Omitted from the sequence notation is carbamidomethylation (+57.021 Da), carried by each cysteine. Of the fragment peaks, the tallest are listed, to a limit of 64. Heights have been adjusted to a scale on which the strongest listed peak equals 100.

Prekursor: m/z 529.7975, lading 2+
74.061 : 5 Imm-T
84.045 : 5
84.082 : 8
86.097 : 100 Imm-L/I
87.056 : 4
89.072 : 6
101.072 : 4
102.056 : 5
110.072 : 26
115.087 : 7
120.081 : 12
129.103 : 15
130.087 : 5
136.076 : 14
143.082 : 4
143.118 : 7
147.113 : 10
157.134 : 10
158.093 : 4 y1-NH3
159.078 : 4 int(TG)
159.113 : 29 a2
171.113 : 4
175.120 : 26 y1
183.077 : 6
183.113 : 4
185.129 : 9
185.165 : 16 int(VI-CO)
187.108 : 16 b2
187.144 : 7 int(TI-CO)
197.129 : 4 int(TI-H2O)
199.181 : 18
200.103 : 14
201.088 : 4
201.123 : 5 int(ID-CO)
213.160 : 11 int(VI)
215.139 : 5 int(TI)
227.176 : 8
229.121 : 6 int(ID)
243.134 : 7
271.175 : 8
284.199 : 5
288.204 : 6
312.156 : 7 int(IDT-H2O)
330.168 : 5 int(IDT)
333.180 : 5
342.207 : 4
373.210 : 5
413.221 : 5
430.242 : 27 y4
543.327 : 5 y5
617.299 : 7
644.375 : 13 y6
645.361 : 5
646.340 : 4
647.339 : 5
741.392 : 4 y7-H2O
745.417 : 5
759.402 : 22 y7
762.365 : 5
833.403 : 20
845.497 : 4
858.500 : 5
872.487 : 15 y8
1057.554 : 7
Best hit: SVIDTIPTGR, firm
Modifications: none | Molecular formula: C45H79N13O16 | Calculated mass: 1057.5768 Da | Mass error: +3.5 ppm | Share of listed intensity explained: 51% | Organism: Streptomyces rimosus | Precursor neutral mass: 1057.580 Da | Order not fixed by the main ion series: S1-V2, P7-G9

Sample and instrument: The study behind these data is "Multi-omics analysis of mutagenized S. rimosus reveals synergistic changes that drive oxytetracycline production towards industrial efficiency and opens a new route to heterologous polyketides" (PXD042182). Organism of origin: Streptomyces rimosus subsp. rimosus. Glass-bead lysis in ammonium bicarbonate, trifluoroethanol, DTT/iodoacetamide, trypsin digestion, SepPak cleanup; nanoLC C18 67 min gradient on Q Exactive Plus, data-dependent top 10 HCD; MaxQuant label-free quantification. Sample details: material: cells. Peptides were generated by digestion with trypsin. Fragment m/z values are singly charged equivalents where a charge could be assigned, and as recorded otherwise.